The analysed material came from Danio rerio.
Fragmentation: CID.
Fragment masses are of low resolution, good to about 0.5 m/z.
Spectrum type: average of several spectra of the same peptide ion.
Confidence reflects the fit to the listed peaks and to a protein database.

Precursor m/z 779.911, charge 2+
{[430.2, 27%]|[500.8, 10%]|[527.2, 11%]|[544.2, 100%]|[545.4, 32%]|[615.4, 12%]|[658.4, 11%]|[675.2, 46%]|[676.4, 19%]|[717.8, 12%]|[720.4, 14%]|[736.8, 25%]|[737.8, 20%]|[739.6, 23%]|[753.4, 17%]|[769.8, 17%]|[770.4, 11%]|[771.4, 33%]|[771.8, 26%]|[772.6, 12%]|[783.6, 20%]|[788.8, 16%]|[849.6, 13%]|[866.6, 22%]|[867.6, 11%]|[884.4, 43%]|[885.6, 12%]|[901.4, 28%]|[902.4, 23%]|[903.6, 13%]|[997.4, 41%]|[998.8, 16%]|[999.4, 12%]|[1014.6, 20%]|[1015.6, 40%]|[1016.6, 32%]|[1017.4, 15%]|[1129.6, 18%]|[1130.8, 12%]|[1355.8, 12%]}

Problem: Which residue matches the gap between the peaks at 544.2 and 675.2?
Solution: Observed difference: 131.0. Matching residue: methionine (M). Residue mass: 131.0.

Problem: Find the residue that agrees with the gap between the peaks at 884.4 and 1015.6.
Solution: Gap of 131.2 observed, consistent with residue mass 131.0 for methionine (M).

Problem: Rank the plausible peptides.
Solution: TGDVATLLLMNPEGK 0.99

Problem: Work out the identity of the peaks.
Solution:
  430.2 y4
  544.2 y5
  675.2 y6
  901.4 y8
  1014.6 y9
  658.4 b7
  884.4 b9
  1015.6 b10
  1129.6 b11
  1355.8 b13
  770.4 y7-H2O
  753.4 b8-H2O
  866.6 b9-H2O
  527.2 b6-H2O or y5-NH3
  997.4 b10-H2O or y9-NH3
  867.6 b9-H2O 13C
  885.6 b9 13C
  1016.6 b10 13C

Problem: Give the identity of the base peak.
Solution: That's y5 at m/z 544.2, in other words the last 5 residues (NPEGK), charge 1+.

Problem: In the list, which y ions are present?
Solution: y4, y5, y6, y8 and y9.

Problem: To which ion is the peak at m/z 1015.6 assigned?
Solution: Identity of m/z 1015.6: b10 - the first 10 residues (TGDVATLLLM), charge 1+.

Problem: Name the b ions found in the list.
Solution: b7, b9, b10, b11 and b13.